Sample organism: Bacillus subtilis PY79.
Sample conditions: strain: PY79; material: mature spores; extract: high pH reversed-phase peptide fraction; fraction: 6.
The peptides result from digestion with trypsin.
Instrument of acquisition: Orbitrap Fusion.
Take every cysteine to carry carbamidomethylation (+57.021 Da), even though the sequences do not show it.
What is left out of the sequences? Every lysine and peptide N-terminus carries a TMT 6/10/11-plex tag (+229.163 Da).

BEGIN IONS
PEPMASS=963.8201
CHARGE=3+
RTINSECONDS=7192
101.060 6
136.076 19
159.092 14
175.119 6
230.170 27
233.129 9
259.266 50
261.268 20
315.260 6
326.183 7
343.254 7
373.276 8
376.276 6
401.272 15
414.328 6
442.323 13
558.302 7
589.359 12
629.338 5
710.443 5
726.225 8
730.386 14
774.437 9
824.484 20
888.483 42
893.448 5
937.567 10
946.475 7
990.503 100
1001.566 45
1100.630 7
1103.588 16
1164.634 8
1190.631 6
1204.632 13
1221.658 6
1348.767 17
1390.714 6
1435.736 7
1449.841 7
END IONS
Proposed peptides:
#1 IVM[Oxidation]GQNLYGYDWTLPYTAGGTPAR (0.99)
Elemental formula: C129[13C]4H198N31[15N]O38S
Backbone bonds with an ion: 17 of 23
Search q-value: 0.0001
Ion assignments: 136.076 is Y immonium, 159.092 is W immonium, 175.119 is y1, 230.170 is intact tag, 315.260 is a1, 326.183 is y3-NH3, 343.254 is b1, 414.328 is a2, 442.323 is b2, 558.302 is y6, 589.359 is b3, 629.338 is y7, 710.443 is b5-CH4SO, 730.386 is y8, 774.437 is b5, 824.484 is b6-CH4SO, 888.483 is b6, 893.448 is y9, 937.567 is b7-CH4SO, 990.503 is y10, 1001.566 is b7, 1100.630 is b8-CH4SO, 1103.588 is y11, 1164.634 is b8, 1204.632 is y12, 1221.658 is b9, 1390.714 is y13, 1435.736 is b11-CH4SO